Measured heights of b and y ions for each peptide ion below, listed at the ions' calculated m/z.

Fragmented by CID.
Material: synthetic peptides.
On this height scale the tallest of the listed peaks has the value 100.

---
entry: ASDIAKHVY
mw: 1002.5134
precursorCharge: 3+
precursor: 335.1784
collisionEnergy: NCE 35
MZ: [159.076,182.081,281.150,362.193,365.716,411.727,423.229,458.225,466.745,617.341]
i: [7,6,4,4,11,6,45,5,100,2]
annotation: ["b2","y1","y2","b7²⁺","y6²⁺","b8²⁺","y7²⁺","b5","y8²⁺","y5"]

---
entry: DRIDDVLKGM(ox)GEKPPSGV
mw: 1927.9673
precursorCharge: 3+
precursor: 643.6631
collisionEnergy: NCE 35
MZ: [272.135,357.674,359.193,385.219,414.217,456.245,459.223,478.264,487.734,500.246,506.775,551.782,580.292,584.340,608.324,608.803,615.273,657.858,673.324,713.383,714.342,715.371,737.372,770.404,772.885,785.898,827.426,829.427,834.425,877.941,906.451,907.477,917.440,955.521,974.461,1102.556]
i: [5,5,5,5,3,59,3,5,3,27,14,27,16,57,14,11,78,41,5,14,43,38,30,43,14,11,100,19,5,3,11,14,14,24,46,5]
annotation: ["b2","b6²⁺","y4","b3","b7²⁺","y5","y9²⁺","b8²⁺","y10²⁺","b4","b9²⁺","y11²⁺","b10²⁺","y6","y12²⁺","b11²⁺","b5","y13²⁺","b12²⁺","y7","b6","y14²⁺","b13²⁺","y8","y15²⁺","b14²⁺","b7","y16²⁺","b15²⁺","b16²⁺","b17²⁺","y17²⁺","y9","b8","y10","y11"]

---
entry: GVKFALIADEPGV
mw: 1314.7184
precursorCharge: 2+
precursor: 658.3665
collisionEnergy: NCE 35
MZ: [272.160,401.203,432.261,503.298,516.230,571.316,580.322,587.267,599.827,616.382,629.856,700.351,729.466,800.503,813.435,884.472,915.530,1031.541,1044.572]
i: [50,5,2,8,5,2,2,70,6,18,6,18,100,20,11,2,10,5,42]
annotation: ["y3","y4","b4","b5","y5","b11²⁺","y11²⁺","y6","b12²⁺","b6","y12²⁺","y7","b7","b8","y8","y9","b9","y10","b10"]